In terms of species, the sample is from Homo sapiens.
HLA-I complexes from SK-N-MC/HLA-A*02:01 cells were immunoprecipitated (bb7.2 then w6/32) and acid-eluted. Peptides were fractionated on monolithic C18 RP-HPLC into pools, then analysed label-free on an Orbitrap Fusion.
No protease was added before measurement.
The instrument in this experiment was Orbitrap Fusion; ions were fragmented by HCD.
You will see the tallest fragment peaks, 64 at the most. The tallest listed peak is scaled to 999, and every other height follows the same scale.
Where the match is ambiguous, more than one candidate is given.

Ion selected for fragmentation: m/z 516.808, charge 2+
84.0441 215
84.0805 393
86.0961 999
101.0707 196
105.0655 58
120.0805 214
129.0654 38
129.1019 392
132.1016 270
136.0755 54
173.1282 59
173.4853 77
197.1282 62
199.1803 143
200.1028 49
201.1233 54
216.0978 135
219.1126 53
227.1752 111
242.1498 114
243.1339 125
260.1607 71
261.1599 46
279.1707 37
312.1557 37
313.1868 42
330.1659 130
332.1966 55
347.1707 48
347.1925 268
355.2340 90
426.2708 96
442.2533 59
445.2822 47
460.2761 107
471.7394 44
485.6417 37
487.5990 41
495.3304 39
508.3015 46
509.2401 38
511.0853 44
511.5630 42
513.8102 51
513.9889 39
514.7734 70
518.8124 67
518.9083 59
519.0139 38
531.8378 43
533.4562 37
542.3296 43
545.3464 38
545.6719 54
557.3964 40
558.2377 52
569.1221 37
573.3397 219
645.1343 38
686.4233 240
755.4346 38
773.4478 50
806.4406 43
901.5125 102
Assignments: y1 +L (132.1016) | y2 +Q (260.1607) | y3 +S (347.1925) | y4 +I (460.2761) | y7 +QAF (806.4406) | b2 +LL (227.1752) | b3 +Q (355.2340) | b4 +A (426.2708) | b5 +F (573.3397) | b6 +I (686.4233) | b7 +S (773.4478) | b8 +Q (901.5125) | y2-H2O (242.1498) | y2-NH3 (243.1339) | y3-NH3 (330.1659) | a2 (199.1803) | a5 (545.3464) | int(IS-CO) (173.1282) | int(QA) (200.1028) | int(IS) (201.1233) | int(SQ) (216.0978) | int(AF) (219.1126) | int(FI) (261.1599) | int(LQA) (313.1868) | int(AFI) (332.1966) | int(QAF) (347.1707) | imm(Q-NH3) (84.0441) | imm(L/I) (86.0961) | imm(Q) (101.0707) | imm(F) (120.0805)
Top hit: LLQAFISQL (confident)
Modifications: none | Calculated mass: 1031.6015 Da | Backbone bonds with an ion: 7 of 8 | Protein: U5 small nuclear ribonucleoprotein 200 kDa helicase (SNRNP200, O75643) | Position in protein: 1062-1070 | Protein's organism: Homo sapiens